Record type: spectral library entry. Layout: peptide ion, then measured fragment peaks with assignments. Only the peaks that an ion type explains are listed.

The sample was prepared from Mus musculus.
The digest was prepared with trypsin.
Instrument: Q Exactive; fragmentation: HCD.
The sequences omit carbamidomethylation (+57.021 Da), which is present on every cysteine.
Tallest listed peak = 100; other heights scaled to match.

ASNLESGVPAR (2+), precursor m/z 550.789
    86.097 : 10 immonium L/I
    87.056 : 68 immonium N
    102.055 : 2 immonium E
    112.087 : 1 immonium R-NH3
    131.081 : 8 a2
    141.065 : 3 b2-H2O
    141.102 : 2 int. PA-CO
    157.108 : 1 y1-H2O
    158.092 : 2 y1-NH3
    159.076 : 10 b2
    169.097 : 4 int. PA
    175.118 : 17 y1
    184.071 : 2 int. SN-H2O
    200.139 : 21 int. NL-CO
    202.082 : 13 int. SN
    215.139 : 2 int. LE-CO
    228.134 : 9 int. NL
    229.129 : 1 y2-NH3
    243.133 : 3 int. LE
    245.123 : 2 a3
    246.156 : 1 y2
    255.108 : 12 b3-H2O
    256.092 : 3 b3-NH3
    273.119 : 33 b3
    274.102 : 3 int. ESG
    297.155 : 2 int. SNL-H2O
    315.165 : 5 int. SNL
    325.198 : 2 y3-H2O
    326.181 : 26 y3-NH3
    341.181 : 4 int. SGVP
    343.208 : 46 y3
    357.176 : 4 int. NLE
    358.208 : 12 a4
    368.192 : 2 b4-H2O
    386.203 : 8 b4
    442.276 : 7 y4
    444.207 : 1 int. SNLE
    487.251 : 1 a5
    497.236 : 1 b5-H2O
    498.219 : 2 b5-NH3
    499.298 : 31 y5
    515.245 : 1 b5
    568.319 : 2 y6-H2O
    569.303 : 1 y6-NH3
    586.330 : 100 y6
    697.361 : 14 y7-H2O
    715.372 : 86 y7
    810.448 : 2 y8-H2O
    828.456 : 23 y8
    925.473 : 3 y9-NH3
    942.499 : 8 y9
Assignment confidence: 99%